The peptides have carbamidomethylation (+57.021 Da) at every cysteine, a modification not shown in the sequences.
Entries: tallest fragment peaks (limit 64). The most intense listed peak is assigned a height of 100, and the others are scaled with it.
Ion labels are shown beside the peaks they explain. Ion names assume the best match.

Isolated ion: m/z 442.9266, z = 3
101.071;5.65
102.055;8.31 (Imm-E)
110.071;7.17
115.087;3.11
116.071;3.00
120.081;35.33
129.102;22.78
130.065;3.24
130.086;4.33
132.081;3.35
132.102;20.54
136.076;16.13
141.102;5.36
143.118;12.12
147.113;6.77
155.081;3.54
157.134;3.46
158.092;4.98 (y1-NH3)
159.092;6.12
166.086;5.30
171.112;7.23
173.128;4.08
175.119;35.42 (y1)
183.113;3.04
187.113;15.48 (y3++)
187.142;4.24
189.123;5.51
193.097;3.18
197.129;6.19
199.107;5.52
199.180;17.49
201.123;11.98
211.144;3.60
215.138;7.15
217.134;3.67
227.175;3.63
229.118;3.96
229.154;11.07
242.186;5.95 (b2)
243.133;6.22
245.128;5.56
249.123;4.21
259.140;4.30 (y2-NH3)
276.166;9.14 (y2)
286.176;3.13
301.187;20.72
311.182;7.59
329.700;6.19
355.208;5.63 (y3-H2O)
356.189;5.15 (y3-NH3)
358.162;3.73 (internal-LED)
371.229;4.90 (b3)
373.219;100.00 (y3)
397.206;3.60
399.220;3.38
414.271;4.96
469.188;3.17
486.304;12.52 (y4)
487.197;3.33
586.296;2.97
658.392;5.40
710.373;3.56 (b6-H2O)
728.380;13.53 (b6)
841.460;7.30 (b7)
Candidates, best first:
  LKELEDLLPTR (near certain, 98%)
Mods: none
Chemical formula: C59H103N15O19
Precursor error: +1.9 ppm
Matched intensity: 41%
Protein match: DnaJ homolog subfamily A member 2 (dnaja2a, Q7ZUP5)
Location: 349-359
Species: Danio rerio

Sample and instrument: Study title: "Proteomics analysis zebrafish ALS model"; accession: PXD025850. This one is from Danio rerio. Sample details: material: whole larvae; time: 6 days post fertilization. Enzymatic digestion was performed using trypsin. The instrument in this experiment was Q Exactive.